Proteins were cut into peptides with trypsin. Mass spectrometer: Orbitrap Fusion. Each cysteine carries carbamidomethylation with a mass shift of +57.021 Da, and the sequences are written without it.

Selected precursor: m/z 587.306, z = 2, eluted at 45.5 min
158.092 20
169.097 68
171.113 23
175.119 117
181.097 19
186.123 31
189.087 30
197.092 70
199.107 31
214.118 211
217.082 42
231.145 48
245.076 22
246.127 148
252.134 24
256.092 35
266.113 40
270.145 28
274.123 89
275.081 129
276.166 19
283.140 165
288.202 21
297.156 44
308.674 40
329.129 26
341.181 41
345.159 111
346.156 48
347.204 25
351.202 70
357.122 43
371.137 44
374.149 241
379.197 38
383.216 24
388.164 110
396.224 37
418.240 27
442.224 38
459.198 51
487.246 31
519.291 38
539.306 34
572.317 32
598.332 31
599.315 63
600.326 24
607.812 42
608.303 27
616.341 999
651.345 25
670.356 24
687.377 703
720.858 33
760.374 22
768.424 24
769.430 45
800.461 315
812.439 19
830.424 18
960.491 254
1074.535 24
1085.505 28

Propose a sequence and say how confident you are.
VNCLAPTAATR
ID confidence: confident

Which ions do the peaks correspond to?
y_1-NH3: 158.092
internal AP: 169.097
internal PT-CO: 171.113
y_1: 175.119
internal PT-H2O: 181.097
a_2: 186.123
b_2-NH3: 197.092
internal PT: 199.107
b_2: 214.118
internal CL-CO: 246.127
internal APT-H2O: 252.134
internal APT: 270.145
internal CL: 274.123
internal NC: 275.081
y_2: 276.166
y_6++: 308.674
internal APTA: 341.181
internal CLA: 345.159
a_3: 346.156
y_3: 347.204
b_3-NH3: 357.122
b_3: 374.149
internal NCL: 388.164
y_4: 418.240
y_5: 519.291
y_6-H2O: 598.332
y_6-NH3: 599.315
y_6: 616.341
y_7-NH3: 670.356
y_7: 687.377
y_8: 800.461
y_9: 960.491
y_10: 1074.535

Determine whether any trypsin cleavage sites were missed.
No missed cleavages.